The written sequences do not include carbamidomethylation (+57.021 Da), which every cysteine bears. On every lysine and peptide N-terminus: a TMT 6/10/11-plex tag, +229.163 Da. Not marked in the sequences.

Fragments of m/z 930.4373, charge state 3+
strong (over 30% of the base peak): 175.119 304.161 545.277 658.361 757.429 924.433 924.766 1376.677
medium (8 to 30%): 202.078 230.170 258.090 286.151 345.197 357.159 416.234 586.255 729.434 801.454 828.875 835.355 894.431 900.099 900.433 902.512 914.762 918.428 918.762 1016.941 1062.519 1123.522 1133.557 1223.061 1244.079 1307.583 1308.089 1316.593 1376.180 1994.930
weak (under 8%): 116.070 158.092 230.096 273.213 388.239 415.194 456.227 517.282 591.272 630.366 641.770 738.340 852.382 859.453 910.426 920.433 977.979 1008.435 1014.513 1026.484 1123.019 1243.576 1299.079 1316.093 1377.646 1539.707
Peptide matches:
* DAELVPCVVYGGEAPLNFSAEER and a calcium ion in place of two protons (+37.947 Da), position not fixed by the fragments: 90%
Peak identities: 158.092 y(1)-17; 175.119 y(1); 230.096 internal PC-28; 230.170 tag ion; 258.090 internal PC; 286.151 y(2)-18; 304.161 y(2); 345.197 b(1); 357.159 internal VPC; 388.239 a(2); 415.194 y(3)-18; 416.234 b(2); 456.227 internal VPCV; 517.282 a(3); 545.277 b(3); 591.272 y(5); 630.366 a(4); 641.770 y(11)-18^2; 658.361 b(4); 729.434 a(5); 738.340 y(6); 757.429 b(5); 835.355 y(7)-17; 852.382 y(7); 924.433 precursor-18^3; 924.766 precursor-17^3; 1008.435 y(18)-17^2; 1014.513 b(7); 1016.941 y(18)^2; 1062.519 y(9); 1123.019 y(20)^2; 1123.522 y(20)^2 M+1; 1133.557 y(10); 1223.061 y(22)^2

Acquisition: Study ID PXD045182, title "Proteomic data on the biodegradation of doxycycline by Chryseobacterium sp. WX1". Species of origin: Chryseobacterium sp. P567. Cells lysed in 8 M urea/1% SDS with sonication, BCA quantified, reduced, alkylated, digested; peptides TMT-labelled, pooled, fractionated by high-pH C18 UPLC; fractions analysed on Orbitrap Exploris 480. Experimental condition: strain: WX1; material: cells; time: 24 h; medium: doxycycline degradation medium. Digestion protease: trypsin. MS2 spectra: HCD, acquired on Orbitrap Exploris 480.